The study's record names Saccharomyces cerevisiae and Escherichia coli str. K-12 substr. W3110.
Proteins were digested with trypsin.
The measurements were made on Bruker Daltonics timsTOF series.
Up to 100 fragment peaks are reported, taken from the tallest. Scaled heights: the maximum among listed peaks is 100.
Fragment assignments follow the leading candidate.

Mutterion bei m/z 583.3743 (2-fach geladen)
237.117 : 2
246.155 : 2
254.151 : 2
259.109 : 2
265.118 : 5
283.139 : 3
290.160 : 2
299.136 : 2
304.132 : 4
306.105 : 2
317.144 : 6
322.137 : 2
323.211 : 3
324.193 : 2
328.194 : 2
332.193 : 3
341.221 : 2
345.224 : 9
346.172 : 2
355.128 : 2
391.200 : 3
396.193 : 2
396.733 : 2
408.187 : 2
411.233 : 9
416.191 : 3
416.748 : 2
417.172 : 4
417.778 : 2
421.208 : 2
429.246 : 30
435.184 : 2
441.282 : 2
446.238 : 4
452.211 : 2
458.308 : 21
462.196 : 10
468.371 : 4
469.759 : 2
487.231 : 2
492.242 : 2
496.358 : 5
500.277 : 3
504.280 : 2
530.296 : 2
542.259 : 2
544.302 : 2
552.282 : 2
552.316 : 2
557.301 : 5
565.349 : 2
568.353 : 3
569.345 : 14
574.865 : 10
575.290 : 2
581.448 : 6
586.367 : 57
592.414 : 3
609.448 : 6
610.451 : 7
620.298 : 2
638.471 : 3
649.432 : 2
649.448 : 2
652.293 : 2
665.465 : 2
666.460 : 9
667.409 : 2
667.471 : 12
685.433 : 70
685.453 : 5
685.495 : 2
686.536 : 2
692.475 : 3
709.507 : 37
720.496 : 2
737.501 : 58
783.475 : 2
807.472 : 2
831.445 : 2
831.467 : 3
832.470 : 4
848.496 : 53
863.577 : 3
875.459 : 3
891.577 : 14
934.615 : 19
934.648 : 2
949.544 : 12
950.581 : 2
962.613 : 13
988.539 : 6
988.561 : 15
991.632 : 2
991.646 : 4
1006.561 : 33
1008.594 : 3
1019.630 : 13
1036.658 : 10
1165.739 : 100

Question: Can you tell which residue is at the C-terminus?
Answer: It is lysine (K).

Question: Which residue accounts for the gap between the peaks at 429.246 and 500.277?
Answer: A gap of 71.031 fits alanine (A), residue mass 71.037.

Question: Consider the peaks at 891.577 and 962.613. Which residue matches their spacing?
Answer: It works out to 71.036, which fits alanine (A) (residue mass 71.037).

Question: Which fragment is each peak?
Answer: {"332.193": "y4", "429.246": "y5", "500.277": "y6", "557.301": "y7", "783.475": "y9", "496.358": "b4", "609.448": "b5", "666.460": "b6", "737.501": "b7", "417.778": "b8²⁺", "891.577": "b9", "962.613": "b10", "1019.630": "b11", "592.414": "b5-NH3", "649.432": "b6-NH3", "581.448": "a5", "638.471": "a6", "709.507": "a7", "863.577": "a9", "934.615": "a10", "991.632": "a11", "574.865": "p-NH3²⁺", "1165.739": "p", "283.139": "int GAPG"}

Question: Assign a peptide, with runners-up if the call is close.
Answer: RIILLGAPGAGK
Chance of being right: 0.99
Other candidates: none
Further peaks fit a co-eluting peptide: SAGTYVQIVAR (2+), giving y2 246.155, b4 317.144, y3 345.224, y4 458.308, y5 586.367, y6 685.433, y7 848.496, y8 949.544, y9 1006.561